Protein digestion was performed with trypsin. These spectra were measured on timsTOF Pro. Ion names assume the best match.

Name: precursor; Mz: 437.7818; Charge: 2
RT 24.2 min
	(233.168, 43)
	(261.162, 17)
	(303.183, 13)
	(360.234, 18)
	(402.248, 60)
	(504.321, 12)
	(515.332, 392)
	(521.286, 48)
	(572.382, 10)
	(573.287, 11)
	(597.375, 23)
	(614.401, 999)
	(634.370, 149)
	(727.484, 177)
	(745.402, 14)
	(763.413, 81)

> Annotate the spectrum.
303.18 = y2, 402.25 = y3, 515.33 = y4, 614.40 = y5, 727.48 = y6, 261.16 = b2, 360.23 = b3, 572.38 = b5, 597.38 = y5-NH3, 233.17 = a2

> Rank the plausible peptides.
FIVIVQR, probability 98%

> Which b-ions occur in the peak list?
b2, b3 and b5.

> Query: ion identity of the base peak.
It is y5 at m/z 614.401: the last 5 residues (VIVQR), charge 1+.